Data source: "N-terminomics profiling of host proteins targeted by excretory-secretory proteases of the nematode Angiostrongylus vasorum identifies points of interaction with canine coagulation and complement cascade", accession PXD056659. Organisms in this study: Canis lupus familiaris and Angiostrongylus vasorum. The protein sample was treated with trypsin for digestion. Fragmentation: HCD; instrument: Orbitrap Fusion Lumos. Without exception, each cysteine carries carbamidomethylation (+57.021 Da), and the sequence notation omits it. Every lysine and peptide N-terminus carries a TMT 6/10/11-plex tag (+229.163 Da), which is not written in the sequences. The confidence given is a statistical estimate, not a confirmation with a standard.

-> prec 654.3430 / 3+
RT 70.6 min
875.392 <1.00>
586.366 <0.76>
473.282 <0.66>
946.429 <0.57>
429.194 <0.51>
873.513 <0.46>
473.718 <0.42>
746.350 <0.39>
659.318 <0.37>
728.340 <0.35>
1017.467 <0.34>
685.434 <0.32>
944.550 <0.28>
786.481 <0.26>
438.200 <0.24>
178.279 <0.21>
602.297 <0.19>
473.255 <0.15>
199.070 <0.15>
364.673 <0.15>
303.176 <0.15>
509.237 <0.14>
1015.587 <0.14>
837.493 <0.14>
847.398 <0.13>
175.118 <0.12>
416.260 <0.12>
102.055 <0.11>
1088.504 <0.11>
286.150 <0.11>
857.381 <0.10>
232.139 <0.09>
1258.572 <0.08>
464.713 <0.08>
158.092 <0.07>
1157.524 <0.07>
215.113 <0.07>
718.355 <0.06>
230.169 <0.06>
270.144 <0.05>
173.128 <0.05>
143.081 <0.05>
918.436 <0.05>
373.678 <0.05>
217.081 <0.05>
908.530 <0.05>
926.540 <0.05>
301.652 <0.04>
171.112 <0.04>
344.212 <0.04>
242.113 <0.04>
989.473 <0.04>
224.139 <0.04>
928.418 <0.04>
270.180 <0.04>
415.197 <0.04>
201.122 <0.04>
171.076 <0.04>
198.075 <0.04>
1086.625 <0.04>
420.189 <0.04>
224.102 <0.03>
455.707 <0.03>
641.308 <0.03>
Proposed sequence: NEEGSEAAASTVIGIAGR - secure, 99%
Molecular formula: C78[13C]4H138N23[15N]O31; Error: +0.4 ppm; Intensity explained: 78%; Bond coverage: 17 of 17; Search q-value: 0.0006; Measured neutral mass: 1960.007 Da; Termini: one end was not made by the enzyme; Residues whose order the peaks leave open: none
What each peak is: 175.12 -> y1 | 232.14 -> y2 | 303.18 -> y3 | 416.26 -> y4 | 473.28 -> y5 | 586.37 -> y6 | 685.43 -> y7 | 786.48 -> y8 | 873.51 -> y9 | 944.55 -> y10 | 1015.59 -> y11 | 1086.63 -> y12 | 344.21 -> b1 | 473.26 -> b2 | 602.30 -> b3 | 659.32 -> b4 | 746.35 -> b5 | 875.39 -> b6 | 946.43 -> b7 | 1017.47 -> b8 | 1088.50 -> b9 | 158.09 -> y1-NH3 | 215.11 -> y2-NH3 | 286.15 -> y3-NH3 | 926.54 -> y10-H2O | 641.31 -> b4-H2O | 728.34 -> b5-H2O | 857.38 -> b6-H2O | 928.42 -> b7-H2O | 1157.52 -> b10-H2O | 1258.57 -> b11-H2O | 718.36 -> a5 | 847.40 -> a6 | 918.44 -> a7 | 989.47 -> a8 | 143.08 -> AA internal | 171.11 -> IG internal | 173.13 -> TV-CO internal | 199.07 -> SE-H2O internal | 201.12 -> TV internal | 217.08 -> SE internal | 270.18 -> VIG internal | 102.06 -> imm(E) | 230.17 -> tag ion